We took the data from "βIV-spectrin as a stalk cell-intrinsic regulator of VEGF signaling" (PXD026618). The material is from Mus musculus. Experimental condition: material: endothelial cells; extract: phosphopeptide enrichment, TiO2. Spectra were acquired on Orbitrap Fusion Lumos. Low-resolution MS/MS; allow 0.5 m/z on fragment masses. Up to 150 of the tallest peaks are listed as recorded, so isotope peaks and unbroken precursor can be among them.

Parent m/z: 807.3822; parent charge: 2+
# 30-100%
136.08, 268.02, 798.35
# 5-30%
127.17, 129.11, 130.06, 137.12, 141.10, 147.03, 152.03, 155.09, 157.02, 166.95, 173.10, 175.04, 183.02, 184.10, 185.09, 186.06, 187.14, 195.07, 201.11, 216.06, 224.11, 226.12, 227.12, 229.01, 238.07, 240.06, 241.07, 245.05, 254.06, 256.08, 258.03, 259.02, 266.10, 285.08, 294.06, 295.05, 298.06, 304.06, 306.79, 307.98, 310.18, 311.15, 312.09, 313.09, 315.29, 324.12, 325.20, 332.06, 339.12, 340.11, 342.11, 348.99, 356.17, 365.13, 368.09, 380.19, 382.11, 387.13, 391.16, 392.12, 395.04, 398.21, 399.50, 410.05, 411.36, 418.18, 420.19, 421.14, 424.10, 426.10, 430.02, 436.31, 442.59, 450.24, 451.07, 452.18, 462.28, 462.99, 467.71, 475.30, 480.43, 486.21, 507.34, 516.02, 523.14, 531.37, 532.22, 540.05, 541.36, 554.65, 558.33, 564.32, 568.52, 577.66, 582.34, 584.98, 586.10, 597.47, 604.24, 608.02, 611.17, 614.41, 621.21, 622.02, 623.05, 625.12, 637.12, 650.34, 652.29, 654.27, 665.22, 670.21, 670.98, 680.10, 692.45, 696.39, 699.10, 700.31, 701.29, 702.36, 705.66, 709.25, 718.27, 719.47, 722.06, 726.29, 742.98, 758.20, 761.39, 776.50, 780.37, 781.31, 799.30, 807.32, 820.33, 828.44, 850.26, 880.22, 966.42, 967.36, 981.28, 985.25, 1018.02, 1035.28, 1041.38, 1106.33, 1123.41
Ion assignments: y1 +K at 147.03 | y4 +AQE at 475.30 | y5 +E at 604.24 | y6 +P at 701.29 | y9 +PAP at 966.42 | b2 +PG at 155.09 | b3 +L at 268.02 | b4 +A at 339.12 | b5 +A at 410.05 | y1-H2O at 129.11 | y3-NH3 at 387.13 | y7-H2O at 780.37 | b9-H3PO4 at 718.27 | b12-H3PO4 at 1041.38 | a2 at 127.17 | a3 at 240.06 | a4 at 311.15 | a5 at 382.11 | y6 13C at 702.36 | y9 13C at 967.36
Rank 1: PGLAAAS(+79.97)PAPPEAQEK [confident, 99%]
Mods: phosphorylation on S7; Monoisotopic mass: 1612.7498 Da; Explained intensity: 21%; From protein: Cytochrome c oxidase copper chaperone (Cox17, P56394); Protein positions: 2-17; Organism: Mus musculus; Order not fixed by the main ion series: P1-G2, A6-S7, P8-P10, A13-E15